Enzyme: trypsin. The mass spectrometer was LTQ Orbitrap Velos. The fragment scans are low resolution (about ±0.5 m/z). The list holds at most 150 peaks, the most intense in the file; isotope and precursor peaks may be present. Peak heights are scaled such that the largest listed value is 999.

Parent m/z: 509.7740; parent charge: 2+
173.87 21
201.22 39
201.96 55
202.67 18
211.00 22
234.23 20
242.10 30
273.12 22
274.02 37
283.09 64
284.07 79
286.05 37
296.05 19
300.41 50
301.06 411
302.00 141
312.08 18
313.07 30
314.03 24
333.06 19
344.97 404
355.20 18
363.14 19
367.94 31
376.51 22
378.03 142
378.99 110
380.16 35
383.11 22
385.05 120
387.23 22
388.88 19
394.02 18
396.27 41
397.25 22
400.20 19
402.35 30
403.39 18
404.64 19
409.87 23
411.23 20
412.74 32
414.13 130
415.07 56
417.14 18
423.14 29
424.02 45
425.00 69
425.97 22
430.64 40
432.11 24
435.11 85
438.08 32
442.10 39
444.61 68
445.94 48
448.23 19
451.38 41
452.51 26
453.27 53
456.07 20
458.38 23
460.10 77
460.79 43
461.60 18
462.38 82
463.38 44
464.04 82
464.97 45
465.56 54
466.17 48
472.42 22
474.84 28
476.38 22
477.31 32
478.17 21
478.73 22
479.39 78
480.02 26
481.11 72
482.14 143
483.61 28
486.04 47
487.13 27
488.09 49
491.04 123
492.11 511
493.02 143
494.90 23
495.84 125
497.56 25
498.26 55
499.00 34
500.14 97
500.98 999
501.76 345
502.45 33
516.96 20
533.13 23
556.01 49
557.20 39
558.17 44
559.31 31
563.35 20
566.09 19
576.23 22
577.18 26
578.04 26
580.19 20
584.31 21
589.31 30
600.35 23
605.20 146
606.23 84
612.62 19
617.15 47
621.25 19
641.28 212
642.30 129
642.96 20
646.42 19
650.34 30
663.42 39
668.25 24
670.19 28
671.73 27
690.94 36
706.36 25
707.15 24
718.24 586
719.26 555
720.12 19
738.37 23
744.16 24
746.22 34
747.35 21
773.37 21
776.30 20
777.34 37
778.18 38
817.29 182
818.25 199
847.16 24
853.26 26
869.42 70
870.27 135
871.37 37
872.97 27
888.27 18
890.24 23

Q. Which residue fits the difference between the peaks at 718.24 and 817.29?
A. A difference of 99.05 is observed; it matches valine (V), residue mass 99.07.

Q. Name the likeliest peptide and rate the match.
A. {"NSVIKVPMM": 0.99}

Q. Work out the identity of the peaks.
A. 201.96 is b2; 283.09 is b3-H2O; 284.07 is b3-NH3; 301.06 is b3; 378.03 is y3; 414.13 is b4; 435.11 is b8++; 500.98 is precursor-H2O++; 605.20 is y5; 641.28 is b6; 718.24 is y6; 738.37 is b7; 817.29 is y7; 869.42 is b8

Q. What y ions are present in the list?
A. y3, y5, y6 and y7.

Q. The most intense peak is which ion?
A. Peak at m/z 500.98, assigned precursor-H2O++: the whole peptide after loss of water.